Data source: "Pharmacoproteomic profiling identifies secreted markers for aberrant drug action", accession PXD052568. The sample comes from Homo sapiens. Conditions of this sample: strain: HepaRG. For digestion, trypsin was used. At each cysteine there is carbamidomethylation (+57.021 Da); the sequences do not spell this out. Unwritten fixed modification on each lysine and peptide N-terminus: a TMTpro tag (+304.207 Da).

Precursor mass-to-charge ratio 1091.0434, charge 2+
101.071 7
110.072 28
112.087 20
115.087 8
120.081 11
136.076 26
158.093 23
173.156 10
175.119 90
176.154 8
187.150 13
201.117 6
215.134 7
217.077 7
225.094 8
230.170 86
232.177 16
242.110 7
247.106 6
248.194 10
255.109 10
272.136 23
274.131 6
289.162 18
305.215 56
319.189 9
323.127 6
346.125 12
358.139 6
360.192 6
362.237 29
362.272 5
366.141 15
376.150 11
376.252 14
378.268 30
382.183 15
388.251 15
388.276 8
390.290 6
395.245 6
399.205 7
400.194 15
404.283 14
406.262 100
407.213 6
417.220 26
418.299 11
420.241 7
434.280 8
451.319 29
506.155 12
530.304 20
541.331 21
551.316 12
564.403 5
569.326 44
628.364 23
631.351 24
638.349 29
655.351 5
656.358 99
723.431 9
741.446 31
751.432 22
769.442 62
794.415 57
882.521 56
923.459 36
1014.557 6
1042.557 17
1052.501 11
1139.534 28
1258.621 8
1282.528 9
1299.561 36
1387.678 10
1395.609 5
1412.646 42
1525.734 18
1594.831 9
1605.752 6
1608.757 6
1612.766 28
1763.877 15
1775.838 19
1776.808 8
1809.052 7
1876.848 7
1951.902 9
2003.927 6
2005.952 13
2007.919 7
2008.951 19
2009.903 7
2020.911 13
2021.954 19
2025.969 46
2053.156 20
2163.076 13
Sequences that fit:
  TYSILCSEEYTIQNR | firm
Elemental formula: C88[13C]7H150N22[15N]2O32S
Calculated monoisotopic mass: 2180.0744 Da
Mass error: -1.0 ppm
Explained intensity: 63%
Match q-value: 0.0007
Protein: Cohesin subunit SA-1 (STAG1, Q8WVM7)
Residues: 639-653
Species: Homo sapiens
Observed mass: 2180.072 Da
Peak labels:
175.119 y1
289.162 y2
417.220 y3
530.304 y4
631.351 y5
794.415 y6
923.459 y7
1052.501 y8
1139.534 y9
1299.561 y10
1412.646 y11
1525.734 y12
1612.766 y13
1775.838 y14
406.262 b1
569.326 b2
656.358 b3
769.442 b4
882.521 b5
1042.557 b6
1258.621 b8
1387.678 b9
158.093 y1-NH3
272.136 y2-NH3
400.194 y3-NH3
1282.528 y10-NH3
1395.609 y11-NH3
551.316 b2-H2O
638.349 b3-H2O
751.432 b4-H2O
378.268 a1
541.331 a2
628.364 a3
741.446 a4
1014.557 a6
346.125 internal-SEE
506.155 internal-CSEE
101.071 immonium Q
112.087 immonium R-NH3
136.076 immonium Y
305.215 whole tag